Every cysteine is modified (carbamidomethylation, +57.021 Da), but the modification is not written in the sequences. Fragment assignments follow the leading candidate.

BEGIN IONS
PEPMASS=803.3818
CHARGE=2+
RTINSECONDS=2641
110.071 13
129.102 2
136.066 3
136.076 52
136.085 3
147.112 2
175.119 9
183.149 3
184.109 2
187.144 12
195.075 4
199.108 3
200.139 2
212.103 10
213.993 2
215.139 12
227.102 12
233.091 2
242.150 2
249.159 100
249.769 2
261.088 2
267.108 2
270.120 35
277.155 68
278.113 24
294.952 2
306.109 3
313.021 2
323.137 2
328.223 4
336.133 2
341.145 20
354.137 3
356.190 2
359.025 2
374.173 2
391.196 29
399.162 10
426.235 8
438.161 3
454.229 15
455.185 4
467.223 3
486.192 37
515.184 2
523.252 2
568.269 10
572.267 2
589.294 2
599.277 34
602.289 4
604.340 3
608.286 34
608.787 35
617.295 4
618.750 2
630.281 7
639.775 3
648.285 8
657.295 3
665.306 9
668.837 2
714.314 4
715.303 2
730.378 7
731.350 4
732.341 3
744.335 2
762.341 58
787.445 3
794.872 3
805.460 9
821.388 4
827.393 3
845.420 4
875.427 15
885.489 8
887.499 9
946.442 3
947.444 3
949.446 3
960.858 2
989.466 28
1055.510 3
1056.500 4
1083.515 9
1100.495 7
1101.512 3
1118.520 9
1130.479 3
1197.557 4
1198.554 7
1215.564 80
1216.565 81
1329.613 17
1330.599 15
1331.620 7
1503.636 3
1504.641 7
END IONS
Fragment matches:
- y3 +HGG, 270.120
- y4 +E, 399.162
- y5 +S, 486.192
- y6 +L, 599.277
- y7 +Y, 762.341
- y8 +I, 875.427
- y9 +N, 989.466
- y10 +E, 1118.520
- y11 +P, 1215.564
- y11++, 608.286
- y12 +N, 1329.613
- y12++, 665.306
- b2 +LY, 277.155
- b3 +N, 391.196
- b5 +PE, 617.295
- y7-H2O, 744.335
- y10-H2O, 1100.495
- y11-H2O, 1197.557
- b3-NH3, 374.173
- b6-NH3, 714.314
- b7-NH3, 827.393
- a2, 249.159
- a5, 589.294
- p-NH3++, 794.872
- internal-NP-CO, 184.109
- internal-PE-CO, 199.108
- internal-NP, 212.103
- internal-PE, 227.102
- internal-EH, 267.108
- internal-YN, 278.113
- internal-NPE-H2O, 323.137
- internal-NPE, 341.145
- internal-PENI, 454.229
- internal-NPEN, 455.185
- internal-LSEH, 467.223
- internal-PENIYL, 730.378
- imm H, 110.071
- imm Y, 136.076
- y11++ isotope, 608.787
- y11 isotope, 1216.565
Possible sequences:
1) LYNPENIYLSEHGG, 99%
Calculated mass: 1604.7471 Da
Order taken from the database: L1-Y2, H12-G14

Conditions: Organism: Homo sapiens. Fragmentation mode: HCD.